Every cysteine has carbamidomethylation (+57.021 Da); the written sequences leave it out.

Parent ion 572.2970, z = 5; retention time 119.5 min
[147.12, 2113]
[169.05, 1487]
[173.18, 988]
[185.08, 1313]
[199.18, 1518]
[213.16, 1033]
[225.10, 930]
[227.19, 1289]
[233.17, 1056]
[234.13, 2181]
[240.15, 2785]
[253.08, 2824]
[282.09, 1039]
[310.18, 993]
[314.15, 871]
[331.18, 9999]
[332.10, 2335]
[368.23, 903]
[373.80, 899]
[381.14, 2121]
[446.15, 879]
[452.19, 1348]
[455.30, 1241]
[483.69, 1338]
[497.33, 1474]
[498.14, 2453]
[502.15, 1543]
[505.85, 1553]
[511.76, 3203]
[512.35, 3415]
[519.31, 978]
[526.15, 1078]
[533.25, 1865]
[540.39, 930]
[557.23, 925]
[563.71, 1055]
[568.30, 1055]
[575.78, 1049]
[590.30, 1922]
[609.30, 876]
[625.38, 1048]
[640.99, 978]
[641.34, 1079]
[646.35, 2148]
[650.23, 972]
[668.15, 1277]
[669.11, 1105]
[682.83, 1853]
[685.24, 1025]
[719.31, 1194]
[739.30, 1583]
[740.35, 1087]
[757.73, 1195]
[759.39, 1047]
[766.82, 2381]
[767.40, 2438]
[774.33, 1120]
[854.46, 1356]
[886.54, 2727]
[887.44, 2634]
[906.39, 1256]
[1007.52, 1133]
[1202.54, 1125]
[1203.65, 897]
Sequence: DHGAASEKLIVGFPAYGHTFILSDPSK, probability 99%
PTMs: none
Formula: C131H197N33O39
Error: +1.4 ppm
Explained intensity: 41%
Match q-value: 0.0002
Measured neutral mass: 2856.449 Da
Residues the ladder does not order: D1-H2, S6-L9, I10-F13, P14-A15, Y16-H18
Interpreted peaks: 147.12 (y1), 225.10 (a2), 234.13 (y2), 253.08 (b2), 282.09 (a3), 310.18 (b3), 314.15 (y3-NH3), 331.18 (y3), 381.14 (b4), 446.15 (y4), 452.19 (b5), 455.30 (b9 2+), 511.76 (b10 2+ or y14 3+), 533.25 (y5), 646.35 (y6), 650.23 (b7-H2O), 682.83 (y12 2+), 759.39 (y7), 766.82 (y14 2+), 906.39 (y8), 1007.52 (y9)

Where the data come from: Sample species: Mus musculus. The protease here was trypsin. Fragments were measured at unit resolution, so match them within 0.5 m/z.